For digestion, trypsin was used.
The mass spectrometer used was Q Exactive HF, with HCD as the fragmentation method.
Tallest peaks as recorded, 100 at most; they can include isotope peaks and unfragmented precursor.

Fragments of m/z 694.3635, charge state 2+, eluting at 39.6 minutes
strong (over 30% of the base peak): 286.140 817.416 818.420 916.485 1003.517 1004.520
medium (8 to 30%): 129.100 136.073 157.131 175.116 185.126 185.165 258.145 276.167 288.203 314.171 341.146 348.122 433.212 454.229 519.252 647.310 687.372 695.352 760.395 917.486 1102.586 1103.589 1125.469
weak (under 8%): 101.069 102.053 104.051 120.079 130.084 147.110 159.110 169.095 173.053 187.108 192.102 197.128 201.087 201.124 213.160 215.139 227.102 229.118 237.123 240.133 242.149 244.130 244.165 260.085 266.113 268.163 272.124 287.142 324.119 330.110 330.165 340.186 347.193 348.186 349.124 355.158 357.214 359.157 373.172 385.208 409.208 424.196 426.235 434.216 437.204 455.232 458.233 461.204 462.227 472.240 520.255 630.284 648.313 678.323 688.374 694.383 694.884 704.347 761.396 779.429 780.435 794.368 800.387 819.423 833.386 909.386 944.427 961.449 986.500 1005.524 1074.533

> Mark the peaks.
Imm-Q at 101.069, b_2 at 173.053, y_1 at 175.116, internal IV-CO at 185.165, internal VS at 187.108, internal DI-CO at 201.124, internal IV at 213.160, internal DI at 229.118, internal LQ at 242.149, internal SVG at 244.130, a_3 at 258.145, y_2 at 276.167, b_3 at 286.140, b_3 M+1 at 287.142, a_4 at 357.214, b_4 at 385.208, y_8++ at 409.208, b_5-H2O at 454.229, b_5-H2O M+1 at 455.232, y_4 at 462.227, b_5 at 472.240, y_5 at 519.252, y_5 M+1 at 520.255, y_6-NH3 at 630.284, y_6 at 647.310, y_6 M+1 at 648.313, y_7 at 760.395, y_7 M+1 at 761.396, y_8-NH3 at 800.387, y_8 at 817.416, y_8 M+1 at 818.420, y_8 M+2 at 819.423, y_9 at 916.485, y_9 M+1 at 917.486, y_10 at 1003.517, y_10 M+1 at 1004.520, y_10 M+2 at 1005.524, y_11 at 1102.586, y_11 M+1 at 1103.589

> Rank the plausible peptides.
GDIVSVGLQGGETR, 99%

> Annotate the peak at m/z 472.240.
The ion b_5 accounts for m/z 472.240: the first 5 residues (GDIVS), charge 1+.

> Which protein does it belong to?
RH59876p (Mhc-RB, B8A423), residues 57 to 70; the same sequence is also encoded elsewhere (other genes: 2).

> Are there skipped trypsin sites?
None present.

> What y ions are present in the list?
y1, y2, y4, y5, y6, y7, y8, y9, y10 and y11.